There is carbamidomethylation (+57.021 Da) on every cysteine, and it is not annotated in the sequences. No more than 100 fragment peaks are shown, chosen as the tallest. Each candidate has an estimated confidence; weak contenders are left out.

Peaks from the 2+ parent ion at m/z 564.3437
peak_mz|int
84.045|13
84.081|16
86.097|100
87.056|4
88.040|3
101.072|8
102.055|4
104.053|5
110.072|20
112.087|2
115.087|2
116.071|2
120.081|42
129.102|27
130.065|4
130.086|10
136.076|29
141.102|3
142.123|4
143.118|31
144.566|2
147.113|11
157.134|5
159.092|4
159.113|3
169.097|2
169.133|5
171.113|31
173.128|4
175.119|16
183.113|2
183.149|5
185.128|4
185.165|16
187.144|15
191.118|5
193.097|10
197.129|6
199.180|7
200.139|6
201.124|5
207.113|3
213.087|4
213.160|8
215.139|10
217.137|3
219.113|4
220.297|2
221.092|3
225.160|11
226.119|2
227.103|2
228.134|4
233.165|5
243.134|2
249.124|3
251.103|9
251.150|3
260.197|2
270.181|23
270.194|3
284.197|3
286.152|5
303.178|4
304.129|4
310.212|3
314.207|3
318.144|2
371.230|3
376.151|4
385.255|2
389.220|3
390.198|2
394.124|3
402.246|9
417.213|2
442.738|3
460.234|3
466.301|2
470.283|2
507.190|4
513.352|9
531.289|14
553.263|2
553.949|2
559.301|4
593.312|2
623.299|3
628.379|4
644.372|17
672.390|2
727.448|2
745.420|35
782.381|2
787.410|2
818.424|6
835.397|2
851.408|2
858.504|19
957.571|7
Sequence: GIVLTLEVQR
Probability: 99%
Error: +1.6 ppm
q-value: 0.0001
Precursor neutral mass: 1126.673 Da
Residues whose order the peaks leave open: G1-I2
Assignments: 84.05 Imm-E-H2O; 86.10 Imm-L/I; 101.07 Imm-Q; 102.06 Imm-E; 112.09 Imm-R-NH3; 143.12 a2; 171.11 b2; 175.12 y1; 270.18 b3; 286.15 y2-NH3; 303.18 y2; 314.21 int(VLT); 402.25 y3; 466.30 b5-H2O; 470.28 y8-H2O²⁺; 531.29 y4; 644.37 y5; 745.42 y6; 858.50 y7; 957.57 y8

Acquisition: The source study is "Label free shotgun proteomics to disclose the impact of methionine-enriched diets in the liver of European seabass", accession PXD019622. The analysed material came from Dicentrarchus labrax. The sample: material: liver; time: 85 days of feeding. Cleaved with trypsin. Acquired on Q Exactive.